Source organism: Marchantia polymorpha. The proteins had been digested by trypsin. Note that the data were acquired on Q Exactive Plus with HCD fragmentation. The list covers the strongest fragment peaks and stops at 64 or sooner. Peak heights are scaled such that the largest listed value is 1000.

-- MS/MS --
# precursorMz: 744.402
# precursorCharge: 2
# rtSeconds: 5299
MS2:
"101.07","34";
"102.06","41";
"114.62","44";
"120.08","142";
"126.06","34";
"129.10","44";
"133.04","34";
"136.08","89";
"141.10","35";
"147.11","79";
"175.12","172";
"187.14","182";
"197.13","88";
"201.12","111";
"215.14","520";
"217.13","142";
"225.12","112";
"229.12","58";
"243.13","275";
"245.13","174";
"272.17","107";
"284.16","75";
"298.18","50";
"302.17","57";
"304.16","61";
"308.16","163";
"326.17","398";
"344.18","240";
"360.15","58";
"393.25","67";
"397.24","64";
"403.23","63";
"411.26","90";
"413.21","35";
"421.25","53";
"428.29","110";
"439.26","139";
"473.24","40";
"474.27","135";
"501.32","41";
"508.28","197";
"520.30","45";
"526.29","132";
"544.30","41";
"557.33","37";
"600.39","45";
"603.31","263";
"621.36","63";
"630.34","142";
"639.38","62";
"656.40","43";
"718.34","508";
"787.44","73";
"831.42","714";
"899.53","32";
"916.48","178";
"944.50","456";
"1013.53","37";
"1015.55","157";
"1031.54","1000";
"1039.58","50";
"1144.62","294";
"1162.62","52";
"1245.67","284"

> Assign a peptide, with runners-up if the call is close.
  ELTLSLIDEAVER, probability 99%

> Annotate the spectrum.
102.06 is a1 | 175.12 is y1 | 201.12 is internal LS | 215.14 is a2 | 225.12 is b2-H2O | 229.12 is internal ID | 243.13 is b2 | 284.16 is internal TLS-H2O | 302.17 is internal TLS | 304.16 is y2 | 326.17 is b3-H2O | 344.18 is b3 | 403.23 is y3 | 439.26 is b4-H2O | 474.27 is y4 | 526.29 is b5-H2O | 544.30 is b5 | 603.31 is y5 | 639.38 is b6-H2O | 718.34 is y6 | 831.42 is y7 | 944.50 is y8 | 1013.53 is y9-H2O | 1031.54 is y9 | 1144.62 is y10 | 1245.67 is y11

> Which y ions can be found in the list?
y1, y2, y3, y4, y5, y6, y7, y8, y9, y10 and y11.

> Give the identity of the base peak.
The signal at m/z 1031.54 is annotated y9: the last 9 residues (SLIDEAVER), charge 1+.

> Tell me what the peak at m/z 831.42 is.
Ion: y7. m/z: 831.42. Corresponds to the last 7 residues (IDEAVER), charge 1+.

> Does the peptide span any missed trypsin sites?
No.